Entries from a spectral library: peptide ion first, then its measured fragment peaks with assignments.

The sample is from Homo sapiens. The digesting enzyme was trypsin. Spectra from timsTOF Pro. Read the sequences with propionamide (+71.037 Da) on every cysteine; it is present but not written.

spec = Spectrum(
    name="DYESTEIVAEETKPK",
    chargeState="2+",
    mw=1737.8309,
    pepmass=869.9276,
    msms={251.107: (0.06, "a2"), 279.101: (0.07, "b2"), 282.106: 0.06, 285.105: 0.04, 300.111: 0.04, 300.151: 0.05, 328.187: 0.05, 344.147: 0.05, 354.227: 0.07, 391.103: 0.04, 403.198: 0.05, 417.992: 0.03, 429.205: 0.07, 432.213: 0.09, 455.159: 0.05, 473.305: (0.07, "y4"), 477.164: (0.05, "b4-H2O"), 484.246: 0.05, 491.178: 0.05, 515.292: 0.09, 521.186: 0.03, 524.233: 0.05, 530.247: 0.06, 530.286: 0.04, 537.190: 0.03, 544.120: 0.03, 557.259: 0.02, 559.274: 0.09, 560.201: 0.03, 560.257: 0.05, 575.190: 0.05, 578.211: (0.06, "b5-H2O"), 580.279: 0.04, 583.297: 0.06, 584.318: 0.05, 592.226: 0.04, 593.221: 0.05, 594.274: 0.06, 596.225: (0.12, "b5"), 602.354: (0.13, "y5"), 603.116: 0.03, 603.294: 0.07, 618.195: 0.05, 622.838: (0.16, "y11++"), 623.231: 0.06, 657.871: 0.06, 659.346: 0.07, 666.361: (0.07, "y12++"), 682.243: 0.04, 689.242: 0.16, 694.339: 0.02, 697.274: (0.04, "a6"), 707.253: (0.17, "b6-H2O"), 708.166: 0.02, 723.390: 0.06, 725.243: 0.05, 725.266: (0.04, "b6"), 726.268: 0.04, 728.362: 0.06, 730.883: (0.16, "y13++"), 731.368: 0.07, 731.409: 0.06, 743.350: 0.03, 772.372: 0.05, 774.404: 0.04, 794.400: 0.03, 802.328: 0.05, 802.431: (0.52, "y7"), 814.345: 0.03, 820.340: (0.04, "b7-H2O"), 824.343: 0.02, 838.348: (0.24, "b7"), 847.442: 0.07, 851.933: 0.06, 855.423: 0.06, 860.940: 0.08, 861.378: 0.03, 861.916: 0.19, 901.497: (0.41, "y8"), 902.473: 0.02, 919.405: (0.05, "b8-H2O"), 934.418: 0.05, 937.406: (0.04, "b8"), 1008.437: (0.04, "b9"), 1014.590: (0.13, "y9"), 1015.578: 0.19, 1017.587: 0.05, 1017.627: 0.06, 1088.542: 0.03, 1115.577: 0.02, 1143.626: (0.22, "y10"), 1245.661: 0.04, 1246.670: 0.05, 1266.546: (0.03, "b11"), 1331.288: 0.04, 1331.724: (0.07, "y12"), 1332.705: 0.02, 1460.786: 0.03, 1594.755: 0.04, 1738.839: (1.00, "parent")}
)
Match confidence: 0.99

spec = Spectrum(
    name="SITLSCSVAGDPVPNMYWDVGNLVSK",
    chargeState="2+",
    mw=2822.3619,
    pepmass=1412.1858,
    msms={234.148: (0.05, "y2"), 285.148: 0.02, 302.173: (0.02, "b3"), 339.210: 0.02, 360.202: 0.03, 389.206: 0.02, 397.248: (0.02, "b4-H2O"), 416.255: 0.02, 454.264: 0.02, 464.229: 0.02, 471.259: 0.02, 476.216: (0.04, "TLSC internal"), 502.288: (0.03, "b5"), 515.271: 0.02, 519.221: 0.02, 543.262: 0.02, 545.244: 0.03, 560.347: (0.13, "y5"), 584.345: 0.02, 601.353: 0.02, 617.368: (0.13, "y6"), 618.359: 0.14, 622.302: 0.02, 622.316: 0.03, 623.286: 0.03, 640.328: 0.11, 645.277: 0.02, 645.352: 0.02, 648.275: 0.02, 652.366: 0.04, 658.325: (0.06, "b6-H2O"), 665.278: 0.02, 667.356: 0.03, 676.336: (0.02, "b6"), 697.350: 0.03, 715.344: 0.02, 716.429: (0.14, "y7"), 720.324: 0.02, 721.392: 0.02, 731.339: 0.02, 740.361: 0.02, 745.348: (0.02, "b7-H2O"), 763.363: (0.03, "b7"), 776.396: 0.02, 783.424: 0.02, 791.364: 0.02, 799.409: 0.05, 801.415: 0.02, 804.368: 0.02, 808.421: 0.02, 818.432: 0.02, 826.415: 0.06, 826.763: 0.02, 828.722: 0.02, 830.442: 0.02, 831.460: (0.12, "y8"), 834.435: (0.02, "a8"), 837.451: 0.02, 838.425: 0.02, 844.423: (0.08, "b8-H2O"), 845.425: 0.11, 862.432: (0.10, "b8"), 862.447: 0.02, 901.425: 0.02, 915.474: (0.10, "b9-H2O"), 933.466: (0.15, "b9"), 945.951: (0.02, "y17++"), 959.634: 0.03, 972.469: (0.03, "b10-H2O"), 991.482: 0.02, 1018.536: 0.03, 1083.470: 0.02, 1087.510: (0.02, "b11-H2O"), 1105.357: 0.02, 1105.521: (0.32, "b11"), 1180.597: (0.08, "y10"), 1181.029: 0.02, 1205.572: 0.02, 1216.693: 0.02, 1247.087: 0.02, 1261.600: (0.02, "y23++"), 1262.614: 0.04, 1284.641: 0.02, 1301.645: (0.09, "b13"), 1302.628: 0.13, 1306.621: 0.02, 1330.812: 0.02, 1339.623: 0.02, 1351.692: 0.02, 1362.172: 0.02, 1368.102: 0.02, 1386.156: 0.02, 1415.601: 0.02, 1505.753: 0.02, 1522.720: (0.20, "y13"), 2322.088: (0.05, "y21"), 2590.247: (0.04, "b24"), 2622.233: 0.07, 2805.325: 0.14, 2823.360: (1.00, "parent")}
)
Match confidence: 0.99

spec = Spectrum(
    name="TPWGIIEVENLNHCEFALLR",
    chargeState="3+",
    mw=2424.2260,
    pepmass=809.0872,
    msms={284.138: (0.04, "PW internal"), 341.163: (0.03, "PWG internal"), 357.193: (0.02, "a3"), 367.172: (0.01, "b3-H2O"), 377.179: 0.01, 385.188: (0.08, "b3"), 408.170: 0.01, 414.203: 0.02, 424.197: (0.02, "b4-H2O"), 426.251: 0.04, 442.208: (0.08, "b4"), 454.246: (0.02, "PWGI internal"), 461.755: 0.01, 472.329: (0.01, "y4"), 527.298: (0.06, "a5"), 528.268: 0.01, 539.293: 0.01, 555.292: (0.13, "b5"), 560.254: 0.01, 568.342: 0.02, 579.297: 0.02, 585.279: 0.02, 585.302: 0.02, 587.303: (0.03, "y9++"), 613.285: 0.01, 619.392: (0.05, "y5"), 644.335: 0.01, 649.349: 0.01, 668.379: (0.06, "b6"), 679.361: 0.01, 683.849: 0.01, 695.312: 0.01, 698.378: 0.01, 703.356: 0.03, 709.388: 0.01, 713.357: 0.02, 716.304: 0.02, 748.435: (0.04, "y6"), 759.372: 0.03, 770.724: 0.02, 797.413: (0.04, "b7"), 800.667: 0.02, 806.400: (0.03, "y13-NH3++"), 811.421: 0.03, 814.918: (0.08, "y13++"), 815.365: 0.03, 836.387: 0.01, 848.444: 0.01, 873.423: 0.02, 874.339: 0.01, 896.485: (0.02, "b8"), 903.927: (0.02, "b15++"), 922.478: (0.11, "y7"), 928.436: 0.02, 939.680: 0.02, 943.500: 0.06, 944.485: 0.04, 947.427: 0.02, 968.503: 0.01, 981.524: 0.02, 1059.540: (0.14, "y8"), 1101.524: 0.02, 1173.584: (0.08, "y9"), 1184.548: 0.02, 1197.622: 0.04, 1222.008: 0.01, 1287.649: 0.01, 1288.651: 0.03, 1400.708: (0.11, "y11"), 1475.746: 0.03, 1503.756: (0.03, "b13"), 1512.729: (0.01, "y12-NH3"), 1529.758: (0.11, "y12"), 1612.808: 0.03, 1629.822: 0.11, 1739.841: (0.07, "y14-H2O"), 1757.867: (0.16, "y14"), 1759.873: 0.07, 1787.927: 0.02, 1849.897: 0.03, 1854.929: 0.04, 1870.947: (0.46, "y15"), 1907.958: 0.02, 1924.969: 0.02, 1968.006: 0.03, 1984.020: (0.14, "y16"), 2023.021: (0.10, "y17-H2O"), 2041.050: (0.56, "y17"), 2097.059: 0.02, 2148.083: 0.03, 2192.089: 0.03, 2209.105: (0.12, "y18-H2O"), 2211.093: 0.06, 2227.124: (0.49, "y18"), 2231.139: 0.03, 2308.152: 0.03, 2324.189: (0.35, "y19"), 2324.224: 0.06, 2407.204: 0.11, 2425.237: (1.00, "parent")}
)
Match confidence: 0.99

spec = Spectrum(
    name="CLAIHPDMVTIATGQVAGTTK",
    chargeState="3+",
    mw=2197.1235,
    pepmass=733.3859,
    msms={245.105: 0.15, 260.144: (0.09, "a2"), 288.138: (0.19, "b2"), 312.130: 0.09, 313.154: 0.10, 355.128: 0.09, 355.138: 0.11, 358.185: 0.12, 359.175: (0.14, "b3"), 364.132: 0.11, 371.242: 0.11, 381.150: 0.14, 399.167: 0.25, 427.219: 0.16, 435.202: 0.49, 438.173: 0.09, 455.190: 0.09, 455.204: 0.09, 456.180: 0.27, 456.203: 0.12, 458.253: (0.10, "y10-H2O++"), 473.204: 0.10, 474.194: 0.10, 477.269: (0.22, "y5"), 479.250: 0.10, 481.182: 0.09, 499.304: 0.19, 518.272: 0.10, 534.275: 0.09, 541.366: 0.23, 548.289: 0.64, 552.772: 0.09, 557.244: 0.09, 567.782: (0.23, "b10-H2O++"), 573.306: 0.21, 575.267: 0.12, 575.289: 0.28, 576.330: (0.22, "y6"), 593.277: 0.17, 598.362: 0.13, 599.366: 0.17, 603.251: 0.22, 609.318: (0.39, "b5"), 621.261: 0.17, 632.318: 0.13, 640.824: 0.18, 661.369: 0.30, 685.400: 0.86, 688.361: (0.16, "b6-H2O"), 694.318: 0.13, 704.347: 0.25, 704.386: (0.24, "y7"), 708.344: 0.18, 717.352: 0.13, 720.360: 0.09, 722.311: 0.09, 726.349: 0.18, 731.371: 0.31, 735.359: 0.28, 748.402: 0.83, 756.436: 0.75, 761.412: (0.52, "y8"), 796.365: 0.18, 805.477: 0.29, 814.463: 0.10, 832.428: 0.09, 844.457: (0.17, "y9-H2O"), 847.409: 0.15, 849.448: 1.00, 862.465: (0.80, "y9"), 886.397: 0.09, 897.445: 0.35, 904.427: 0.10, 906.538: 0.13, 915.462: 0.30, 919.496: 0.36, 933.501: (0.52, "y10"), 942.472: 0.09, 959.503: 0.09, 993.563: 0.37, 996.522: 0.50, 1001.559: 0.09, 1035.520: 0.13, 1046.593: (0.11, "y11"), 1051.525: (0.12, "b9"), 1052.519: (0.13, "b9 isotope"), 1053.540: 0.83, 1054.499: 0.09, 1066.513: 0.10, 1080.594: 0.47, 1134.541: (0.30, "b10-H2O"), 1140.569: 0.44, 1147.617: (0.25, "y12"), 1149.561: 0.11, 1152.551: (0.14, "b10"), 1197.592: 0.62, 1250.590: 0.12, 1278.605: 0.11, 1464.744: 0.16, 1467.798: 0.51}
)
Match confidence: 0.99